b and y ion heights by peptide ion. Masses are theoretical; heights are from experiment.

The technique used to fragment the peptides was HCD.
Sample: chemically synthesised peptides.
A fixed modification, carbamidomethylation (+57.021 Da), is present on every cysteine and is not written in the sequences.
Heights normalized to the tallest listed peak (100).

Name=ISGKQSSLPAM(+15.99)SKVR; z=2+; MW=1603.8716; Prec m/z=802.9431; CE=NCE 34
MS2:
804.440 (100) (y_7)
1091.588 (56) (y_10)
514.298 (43) (b_5)
1219.646 (32) (y_11)
1004.556 (29) (y_9)
601.330 (20) (b_6)
386.240 (18) (b_4)
746.401 (18) (y_14^2)
917.524 (18) (y_8)
175.119 (17) (y_1)
801.446 (14) (b_8)
489.314 (13) (y_4)
688.362 (13) (b_7)
702.885 (13) (y_13^2)
674.374 (9) (y_12^2)
201.123 (8) (b_2)
274.187 (6) (y_2)
402.282 (6) (y_3)
707.387 (5) (y_6)
402.723 (3) (y_7^2)
610.327 (3) (y_11^2)
636.350 (3) (y_5)
1203.604 (2) (b_12)
258.145 (1) (b_3)
1404.763 (1) (y_13)
$$$$

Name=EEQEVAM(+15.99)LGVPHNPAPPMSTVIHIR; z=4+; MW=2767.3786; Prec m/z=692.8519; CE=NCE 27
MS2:
575.824 (100) (y_10^2)
718.715 (24) (y_20^3)
1150.640 (23) (y_10)
556.300 (18) (y_15^3)
833.946 (15) (y_15^2)
1053.587 (15) (y_9)
538.346 (12) (y_4)
589.323 (10) (y_16^3)
608.330 (10) (y_17^3)
825.494 (9) (y_7)
911.991 (9) (y_17^2)
646.024 (8) (y_18^3)
751.738 (8) (y_21^3)
659.869 (7) (y_12^2)
695.036 (7) (y_19^3)
259.092 (6) (b_2)
387.151 (6) (b_3)
425.262 (6) (y_3)
516.194 (6) (b_4)
615.262 (5) (b_5)
637.414 (5) (y_5)
809.880 (5) (b_15^2)
794.752 (4) (y_22^3)
956.535 (4) (y_8)
968.533 (4) (y_18^2)
175.119 (3) (y_1)
413.251 (3) (y_7^2)
523.949 (3) (y_14^3)
527.297 (3) (y_9^2)
738.462 (3) (y_6)
837.438 (3) (y_23^3)
1003.440 (3) (b_9)
319.211 (2) (y_5^2)
369.735 (2) (y_6^2)
716.890 (2) (y_13^2)
725.835 (2) (b_13^2)
785.420 (2) (y_14^2)
1077.569 (2) (y_20^2)
1102.509 (2) (b_10)
1318.730 (2) (y_12)
$$$$

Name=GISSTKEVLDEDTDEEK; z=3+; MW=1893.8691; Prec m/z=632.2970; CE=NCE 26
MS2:
862.889 (100) (y_15^2)
980.369 (27) (y_8)
802.430 (17) (b_8)
736.300 (16) (y_6)
171.113 (15) (b_2)
819.373 (11) (y_14^2)
865.342 (11) (y_7)
621.273 (9) (y_5)
775.857 (7) (y_13^2)
1093.453 (6) (y_9)
703.362 (5) (b_7)
258.145 (4) (b_3)
725.333 (4) (y_12^2)
915.515 (4) (b_9)
276.155 (3) (y_2)
490.688 (3) (y_8^2)
520.225 (3) (y_4)
1030.542 (3) (b_10)
1192.522 (3) (y_10)
1321.564 (3) (y_11)
147.113 (2) (y_1)
401.719 (2) (b_8^2)
405.198 (2) (y_3)
547.230 (2) (y_9^2)
458.261 (1) (b_9^2)
810.368 (1) (b_15^2)
$$$$

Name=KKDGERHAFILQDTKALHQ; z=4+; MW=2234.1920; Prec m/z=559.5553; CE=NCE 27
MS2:
349.203 (100) (y_6^2)
147.076 (89) (y_1)
697.048 (86) (b_18^3)
129.102 (84) (b_2^2)
703.040 (73) (y_18^3)
769.907 (68) (b_13^2)
660.341 (51) (y_17^3)
591.823 (49) (b_10^2)
648.365 (46) (b_11^2)
468.257 (38) (y_4)
535.281 (24) (b_9^2)
712.394 (22) (b_12^2)
284.135 (19) (y_2)
621.999 (19) (y_16^3)
812.426 (19) (y_7)
527.288 (14) (y_9^2)
596.352 (14) (y_5)
761.412 (14) (y_13^2)
547.290 (11) (b_14^3)
583.830 (11) (y_10^2)
257.197 (8) (b_2)
397.219 (8) (y_3)
461.746 (8) (b_8^2)
513.607 (8) (b_13^3)
651.362 (8) (b_17^3)
657.364 (8) (y_11^2)
940.485 (8) (y_8)
298.679 (5) (y_5^2)
357.698 (5) (b_6^2)
372.224 (5) (b_3)
406.717 (5) (y_7^2)
432.579 (5) (b_11^3)
470.746 (5) (y_8^2)
475.265 (5) (b_12^3)
507.944 (5) (y_13^3)
613.667 (5) (b_16^3)
820.431 (5) (b_14^2)
1053.569 (5) (y_9)
922.485 (3) (b_8)
$$$$

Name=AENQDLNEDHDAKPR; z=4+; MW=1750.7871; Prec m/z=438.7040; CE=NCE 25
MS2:
541.255 (100) (y_9^2)
517.910 (43) (y_13^3)
558.215 (40) (b_5)
655.310 (37) (y_11^2)
484.233 (28) (y_8^2)
201.087 (26) (b_2)
597.797 (21) (y_10^2)
236.156 (19) (y_4^2)
419.712 (16) (y_7^2)
272.172 (15) (y_2)
362.198 (12) (y_6^2)
398.867 (7) (y_10^3)
443.188 (6) (b_4)
361.172 (5) (y_9^3)
560.924 (5) (y_14^3)
315.130 (4) (b_3)
471.304 (4) (y_4)
586.331 (4) (y_5)
641.253 (4) (b_11^2)
719.339 (4) (y_12^2)
437.209 (3) (y_11^3)
479.895 (3) (y_12^3)
671.299 (3) (b_6)
723.390 (2) (y_6)
838.417 (2) (y_7)
400.267 (1) (y_3)
$$$$

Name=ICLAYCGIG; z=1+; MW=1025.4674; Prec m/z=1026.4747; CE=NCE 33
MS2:
274.122 (100) (b_2)
387.206 (70) (b_3)
458.243 (42) (b_4)
406.175 (12) (y_4)
569.239 (9) (y_5)
621.307 (9) (b_5)
838.359 (8) (b_7)
753.360 (2) (y_7)
951.443 (2) (b_8)
781.337 (1) (b_6)
$$$$